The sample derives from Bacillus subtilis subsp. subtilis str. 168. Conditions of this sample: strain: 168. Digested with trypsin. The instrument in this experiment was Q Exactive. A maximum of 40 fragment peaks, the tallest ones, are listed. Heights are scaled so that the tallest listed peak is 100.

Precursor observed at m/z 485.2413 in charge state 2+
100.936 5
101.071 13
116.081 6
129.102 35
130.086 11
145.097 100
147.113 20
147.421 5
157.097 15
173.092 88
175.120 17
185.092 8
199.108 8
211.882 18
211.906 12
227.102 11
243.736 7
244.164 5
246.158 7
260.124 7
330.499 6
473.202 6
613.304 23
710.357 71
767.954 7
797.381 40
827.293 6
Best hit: TASPETHAR
Confidence: 99%
Chemical formula: C39H64N14O15
Theoretical neutral mass: 968.4676 Da
Precursor error: +0.5 ppm
Explained intensity: 71%
Backbone bonds with an ion: 5 of 8
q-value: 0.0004
Taxon: Bacillus subtilis
Precursor neutral mass: 968.468 Da
Peak labels:
100.936 5 n/a
101.071 13 n/a
116.081 6 n/a
129.102 35 n/a
130.086 11 n/a
145.097 100 a2
147.113 20 n/a
147.421 5 n/a
157.097 15 int. SP-28
173.092 88 b2
175.120 17 y1
185.092 8 int. SP
199.108 8 int. PE-28
211.882 18 n/a
211.906 12 n/a
227.102 11 int. PE
243.736 7 n/a
244.164 5 n/a
246.158 7 y2
260.124 7 b3
330.499 6 n/a
473.202 6 n/a
613.304 23 y5
710.357 71 y6
767.954 7 n/a
797.381 40 y7
827.293 6 n/a